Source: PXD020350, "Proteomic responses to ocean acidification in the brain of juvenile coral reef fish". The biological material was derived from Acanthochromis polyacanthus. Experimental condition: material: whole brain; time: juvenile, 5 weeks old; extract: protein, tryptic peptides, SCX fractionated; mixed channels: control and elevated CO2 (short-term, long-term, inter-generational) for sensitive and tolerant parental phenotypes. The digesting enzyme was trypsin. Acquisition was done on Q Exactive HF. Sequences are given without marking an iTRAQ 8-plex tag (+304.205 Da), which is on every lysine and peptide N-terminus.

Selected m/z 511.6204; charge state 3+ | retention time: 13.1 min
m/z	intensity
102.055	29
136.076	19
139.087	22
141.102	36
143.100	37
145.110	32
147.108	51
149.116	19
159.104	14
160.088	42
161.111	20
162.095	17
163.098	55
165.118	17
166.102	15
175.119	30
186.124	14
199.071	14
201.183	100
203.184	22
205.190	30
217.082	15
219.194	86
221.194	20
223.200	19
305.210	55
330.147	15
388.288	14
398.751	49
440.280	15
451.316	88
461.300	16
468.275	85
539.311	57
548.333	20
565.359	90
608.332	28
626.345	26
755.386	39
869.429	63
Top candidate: YASENVNK
Posterior probability: 99%
Alternatives: none in contention
Elemental formula: C53[13C]14H109N17[15N]2O21; Calculated mass: 1531.8456 Da; Precursor mass error: -4.0 ppm; Explained intensity: 43%; Bond coverage: 7 of 7; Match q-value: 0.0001; Precursor neutral mass: 1531.839 Da
Fragment annotation: 102.055 immonium E, 136.076 immonium Y, 305.210 intact tag, 440.280 a1, 451.316 y1, 468.275 b1, 539.311 b2, 548.333 y2-NH3, 565.359 y2, 608.332 b3-H2O, 626.345 b3, 755.386 b4, 869.429 b5